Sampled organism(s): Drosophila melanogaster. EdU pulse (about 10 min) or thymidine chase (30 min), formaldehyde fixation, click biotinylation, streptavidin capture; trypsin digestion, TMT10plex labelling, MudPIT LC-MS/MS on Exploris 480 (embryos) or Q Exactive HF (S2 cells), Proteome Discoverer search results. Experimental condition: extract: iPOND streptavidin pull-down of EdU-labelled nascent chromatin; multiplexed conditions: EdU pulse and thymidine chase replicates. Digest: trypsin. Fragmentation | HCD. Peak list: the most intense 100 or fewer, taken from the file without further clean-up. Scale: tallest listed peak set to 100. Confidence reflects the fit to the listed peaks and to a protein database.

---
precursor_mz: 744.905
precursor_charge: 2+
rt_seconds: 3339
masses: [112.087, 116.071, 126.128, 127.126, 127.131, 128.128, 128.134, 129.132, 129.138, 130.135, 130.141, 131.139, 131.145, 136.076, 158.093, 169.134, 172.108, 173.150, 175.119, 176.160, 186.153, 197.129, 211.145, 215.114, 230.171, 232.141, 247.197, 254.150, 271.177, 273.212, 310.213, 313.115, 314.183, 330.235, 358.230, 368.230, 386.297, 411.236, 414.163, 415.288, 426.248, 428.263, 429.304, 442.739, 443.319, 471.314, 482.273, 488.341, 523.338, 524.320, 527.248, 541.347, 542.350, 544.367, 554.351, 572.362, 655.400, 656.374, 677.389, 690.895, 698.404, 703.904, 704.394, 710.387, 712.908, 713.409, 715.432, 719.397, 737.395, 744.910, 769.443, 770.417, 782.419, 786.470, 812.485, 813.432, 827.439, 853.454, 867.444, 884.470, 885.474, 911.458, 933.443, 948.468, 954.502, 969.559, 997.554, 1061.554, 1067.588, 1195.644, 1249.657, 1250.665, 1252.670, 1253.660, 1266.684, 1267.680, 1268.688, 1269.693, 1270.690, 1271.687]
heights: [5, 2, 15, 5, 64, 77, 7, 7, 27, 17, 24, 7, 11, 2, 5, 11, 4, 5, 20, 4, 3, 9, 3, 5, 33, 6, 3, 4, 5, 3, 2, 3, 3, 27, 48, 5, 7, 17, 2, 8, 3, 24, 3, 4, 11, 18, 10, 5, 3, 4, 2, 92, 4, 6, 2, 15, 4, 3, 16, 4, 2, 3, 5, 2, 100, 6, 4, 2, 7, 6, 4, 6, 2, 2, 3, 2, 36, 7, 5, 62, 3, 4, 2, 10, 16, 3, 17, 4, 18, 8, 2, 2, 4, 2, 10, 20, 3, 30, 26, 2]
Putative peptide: [TMT6plex]-QITM[Oxidation]NDLPVGR (secure, 99%)
Modifications: a TMT 6/10/11-plex tag on the N-terminus and oxidation on M4
Molecular formula: C60[13C]4H110N17[15N]O20S
Calculated monoisotopic mass: 1487.7969 Da
Explained intensity: 74%
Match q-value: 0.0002
Source protein: thioredoxin-dependent peroxiredoxin (Prx4, Q9V3Q4)
Protein's organism: Drosophila melanogaster
Assignments: 712.908: prec-64^2+, 541.347: y5, 128.128: tag reporter, 127.131: tag reporter, 884.470: b6-64, 358.230: b1, 230.171: cleaved tag, 129.138: tag reporter, 330.235: a1, 130.141: tag reporter, 428.263: y4, 175.119: y1, 471.314: b2, 1067.588: y10-64, 130.135: tag reporter, 411.236: y4-17, 997.554: b7-64, 954.502: y9-64, 572.362: b3, 126.128: tag reporter, 443.319: a2, 131.145: tag reporter, 948.468: b6, 131.139: tag reporter, 853.454: y8-64, 128.134: tag reporter, 129.132: tag reporter, 544.367: a3, 770.417: y7, 232.141: y2, 713.409: prec-64^2+ 13C, 744.910: prec^2+, 215.114: y2-17, 158.093: y1-17, 127.126: tag reporter, 271.177: y5^2+, 112.087: Imm-R-17, 655.400: b4-64, 524.320: y5-17, 254.150: internal-PVG, 542.350: y5 13C, 1061.554: b7, 769.443: b5-64, 656.374: y6, 314.183: y3-17, 885.474: b6-64 13C, 310.213: internal-LPV, 554.351: b3-18, 719.397: b4